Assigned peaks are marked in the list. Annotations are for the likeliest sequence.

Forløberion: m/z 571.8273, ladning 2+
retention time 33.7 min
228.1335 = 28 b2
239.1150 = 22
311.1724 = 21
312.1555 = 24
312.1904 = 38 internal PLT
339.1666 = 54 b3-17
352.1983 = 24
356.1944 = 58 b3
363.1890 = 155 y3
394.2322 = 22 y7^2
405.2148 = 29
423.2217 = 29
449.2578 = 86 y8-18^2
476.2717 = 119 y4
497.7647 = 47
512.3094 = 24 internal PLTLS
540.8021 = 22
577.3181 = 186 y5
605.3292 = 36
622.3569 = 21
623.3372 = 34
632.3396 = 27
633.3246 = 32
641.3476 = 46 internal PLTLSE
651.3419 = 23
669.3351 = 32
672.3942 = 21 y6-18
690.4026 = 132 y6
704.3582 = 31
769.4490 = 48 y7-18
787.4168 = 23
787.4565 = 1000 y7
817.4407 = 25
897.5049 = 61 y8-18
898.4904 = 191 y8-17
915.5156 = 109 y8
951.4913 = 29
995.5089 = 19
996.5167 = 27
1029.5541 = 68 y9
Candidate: LNQPLTLSEK
Probability correct: 0.99
Intensity explained: 81% | Measured neutral mass: 1141.640 Da

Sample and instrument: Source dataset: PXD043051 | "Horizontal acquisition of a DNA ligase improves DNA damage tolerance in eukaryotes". Organism(s): Adineta vaga. Experimental condition: material: whole animal soluble protein extract. Digestion protease: trypsin. Analysis was carried out on timsTOF Pro.